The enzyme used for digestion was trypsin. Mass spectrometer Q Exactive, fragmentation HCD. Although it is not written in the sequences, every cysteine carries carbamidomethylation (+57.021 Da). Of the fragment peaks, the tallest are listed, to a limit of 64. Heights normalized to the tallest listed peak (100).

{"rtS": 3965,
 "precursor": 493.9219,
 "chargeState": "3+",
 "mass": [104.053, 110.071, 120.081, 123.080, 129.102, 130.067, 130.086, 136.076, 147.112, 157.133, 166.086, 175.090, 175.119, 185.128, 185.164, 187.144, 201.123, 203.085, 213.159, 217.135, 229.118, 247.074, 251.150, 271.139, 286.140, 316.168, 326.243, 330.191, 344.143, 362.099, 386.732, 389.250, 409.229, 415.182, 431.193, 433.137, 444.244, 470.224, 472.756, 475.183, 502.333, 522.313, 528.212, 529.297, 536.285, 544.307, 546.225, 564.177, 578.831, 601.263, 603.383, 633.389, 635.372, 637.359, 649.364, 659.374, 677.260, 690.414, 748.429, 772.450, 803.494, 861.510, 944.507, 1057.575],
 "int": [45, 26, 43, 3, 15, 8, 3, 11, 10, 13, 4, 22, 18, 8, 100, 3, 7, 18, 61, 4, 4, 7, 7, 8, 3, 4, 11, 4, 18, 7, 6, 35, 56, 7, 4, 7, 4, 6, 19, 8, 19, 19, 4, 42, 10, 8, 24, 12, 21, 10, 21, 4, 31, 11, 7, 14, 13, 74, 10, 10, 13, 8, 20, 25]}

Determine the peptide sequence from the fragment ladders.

The neutral mass is 1478.744 Da for the 3+ precursor at m/z 493.9219.

y series from the C-terminal end, starting value H2O + H+ (19.018):
y1 147.112: +128.094 = K
y ion 389.250: +242.138 = a gap that could be E + L/I, or K + N
y ion 502.333: +113.083 = L/I
y ion 603.383: +101.050 = T
y ion 690.414: +87.031 = S
y ion 803.494: +113.080 = L/I
Spacing between the final y ion and MH+: 676.26 = a gap of unknown composition

b series, reading in from the N-terminus, initial value a proton (1.007):
b2 203.085: +202.078 = a gap that could be A + M, or D + S, or T + T
b3 316.168: +113.083 = L/I
b4 431.193: +115.025 = D
b5 546.225: +115.032 = D
b6 677.260: +131.035 = M

Putting the steps together: <202.078>LDDMLSTL<242.138>K. This is not a full sequence. L is written for L/I.

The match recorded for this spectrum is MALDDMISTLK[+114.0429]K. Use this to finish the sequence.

- MA: calculated 202.078, observed 202.078
- K[+114.0429]: calculated 242.138, observed 242.138
The whole peptide comes to 1478.747 Da, against 1478.744 measured.

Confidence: 0.99
Ion assignments: 147.112: y1 | 389.250: y2 | 502.333: y3 | 603.383: y4 | 690.414: y5 | 803.494: y6 | 203.085: b2 | 316.168: b3 | 431.193: b4 | 546.225: b5 | 677.260: b6 | 129.102: y1-H2O | 130.086: y1-NH3 | 528.212: b5-H2O | 175.090: a2 | 344.143: int(LDD) | 362.099: int(DDM) | 415.182: int(ALDD) | 475.183: int(LDDM) | 544.307: int(STLK[+114.0429]) | 104.053: M immonium
Looks chimeric with: LVLVLGDLHIPHR, 3+, precursor 494.64. Ions: 175.119: y1 | 213.159: b2 | 326.243: b3 | 409.229: y3 | 522.313: y4 | 659.374: y5 | 944.507: y8